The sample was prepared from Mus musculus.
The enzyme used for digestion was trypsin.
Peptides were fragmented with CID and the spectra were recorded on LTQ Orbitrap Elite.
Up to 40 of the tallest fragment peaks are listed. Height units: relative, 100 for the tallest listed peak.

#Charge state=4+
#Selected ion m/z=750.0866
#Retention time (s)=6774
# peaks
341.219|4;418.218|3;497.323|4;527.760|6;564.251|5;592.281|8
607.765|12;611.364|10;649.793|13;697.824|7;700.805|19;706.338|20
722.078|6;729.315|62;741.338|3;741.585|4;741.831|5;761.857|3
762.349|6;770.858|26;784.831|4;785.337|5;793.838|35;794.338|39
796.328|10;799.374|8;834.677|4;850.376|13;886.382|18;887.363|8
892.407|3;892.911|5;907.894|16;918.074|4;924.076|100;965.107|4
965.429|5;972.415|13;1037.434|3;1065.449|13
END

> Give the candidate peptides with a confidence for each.
NLLRNPC[Carbamidomethyl]GEEDLEGWSDVEHGGDGWR, 99%

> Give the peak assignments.
924.076	y24^3
729.315	y13^2
794.338	y14^2 13C
793.838	y14^2
770.858	b13^2
706.338	b12^2
700.805	y12^2
886.382	y23^3
907.894	y16^2
649.793	b11^2
1065.449	y19^2
972.415	y17^2
850.376	y15^2
607.765	y11^2
611.364	b5
796.328	y21^3
799.374	b14^2
592.281	b10^2
697.824	b12-17^2
527.760	b9^2
762.349	b13-17^2
564.251	y10^2
785.337	y14-18^2 13C
892.911	b15^2 13C
784.831	y14-18^2
497.323	b4
341.219	b3
892.407	b15^2
418.218	y3
761.857	b13-18^2

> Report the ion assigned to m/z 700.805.
The ion y12^2 gives the peak at m/z 700.805; it corresponds to the last 12 residues (WSDVEHGGDGWR), charge 2+.

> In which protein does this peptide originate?
F-box only protein 2 (Fbxo2, Q80UW2), residues 126 to 151.